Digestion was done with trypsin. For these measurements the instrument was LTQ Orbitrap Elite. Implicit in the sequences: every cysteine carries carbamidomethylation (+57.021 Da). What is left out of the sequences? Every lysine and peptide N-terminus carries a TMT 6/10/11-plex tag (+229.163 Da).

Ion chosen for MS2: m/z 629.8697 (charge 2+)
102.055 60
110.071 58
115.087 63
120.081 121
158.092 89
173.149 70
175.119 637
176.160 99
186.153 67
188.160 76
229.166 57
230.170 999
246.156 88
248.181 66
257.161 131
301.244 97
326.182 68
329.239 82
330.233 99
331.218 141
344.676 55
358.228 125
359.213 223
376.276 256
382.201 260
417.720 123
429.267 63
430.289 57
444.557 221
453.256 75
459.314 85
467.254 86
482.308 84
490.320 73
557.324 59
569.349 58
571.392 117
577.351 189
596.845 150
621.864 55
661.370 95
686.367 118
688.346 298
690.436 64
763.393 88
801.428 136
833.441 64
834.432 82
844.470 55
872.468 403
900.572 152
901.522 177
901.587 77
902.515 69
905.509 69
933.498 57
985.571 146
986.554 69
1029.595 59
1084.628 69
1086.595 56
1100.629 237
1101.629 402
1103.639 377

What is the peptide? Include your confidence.
QSNELALVR
Estimated probability: 99%

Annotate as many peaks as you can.
y1 175.12 | y5 571.39 | b1 358.23 | b4 688.35 | b5 801.43 | b6 872.47 | b8 1084.63 | y1-NH3 158.09 | y2-NH3 257.16 | a1 330.23 | a6 844.47 | immonium E 102.06 | intact tag 230.17

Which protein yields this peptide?
Ribosome-binding protein 1 (Rrbp1, F1M853), residues 1294 to 1302.

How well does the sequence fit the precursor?
Calculated m/z: 629.8695; error: +0.4 ppm.

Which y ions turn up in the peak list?
y1 and y5.

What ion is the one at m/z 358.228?
Peak at m/z 358.228, assigned b1: the first residue (Q), charge 1+.